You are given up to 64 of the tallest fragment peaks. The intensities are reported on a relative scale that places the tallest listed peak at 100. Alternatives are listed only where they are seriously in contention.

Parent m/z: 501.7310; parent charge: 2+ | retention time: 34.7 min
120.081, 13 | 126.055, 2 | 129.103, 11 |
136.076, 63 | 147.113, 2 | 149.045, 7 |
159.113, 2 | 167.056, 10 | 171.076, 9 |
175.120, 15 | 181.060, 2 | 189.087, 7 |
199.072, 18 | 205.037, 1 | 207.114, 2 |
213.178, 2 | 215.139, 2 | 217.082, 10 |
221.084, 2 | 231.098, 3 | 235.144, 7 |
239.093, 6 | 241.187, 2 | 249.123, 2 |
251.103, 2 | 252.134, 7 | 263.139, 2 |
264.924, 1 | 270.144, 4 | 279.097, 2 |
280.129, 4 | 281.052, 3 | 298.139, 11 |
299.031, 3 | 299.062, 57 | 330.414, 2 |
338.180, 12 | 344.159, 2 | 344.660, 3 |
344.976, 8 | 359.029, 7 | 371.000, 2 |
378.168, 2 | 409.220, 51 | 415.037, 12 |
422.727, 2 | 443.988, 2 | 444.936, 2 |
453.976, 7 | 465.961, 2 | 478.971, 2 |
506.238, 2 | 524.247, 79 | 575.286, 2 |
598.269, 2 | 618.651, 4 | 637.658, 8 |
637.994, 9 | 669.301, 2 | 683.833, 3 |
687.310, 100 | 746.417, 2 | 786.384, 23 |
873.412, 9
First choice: Q[Deamidated]SVYDAYR
Conf.: almost certain
Alternative assignments: -
Modifications: deamidation on Q1
Formula: C44H63N11O16
Theoretical neutral mass: 1001.4454 Da
Intensity explained: 64%
From protein: DNA-binding protein RFX5 (RFX5, P48382)
Neutral mass: 1001.447 Da
Order not fixed by the main ion series: none
Identified fragments: immonium Y = 136.08, y1 = 175.12, a2 = 189.09, b2-H2O = 199.07, b2 = 217.08, int. VY-CO = 235.14, int. YD-CO = 251.10, int. VY = 263.14, int. YD = 279.10, b3-H2O = 298.14, y2 = 338.18, y5++ = 344.16, int. VYD = 378.17, y3 = 409.22, y4-H2O = 506.24, y4 = 524.25, y5-H2O = 669.30, y5 = 687.31, y6 = 786.38, y7 = 873.41

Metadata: Biological source: Homo sapiens. Digestion was done with trypsin. Fragmentation: HCD.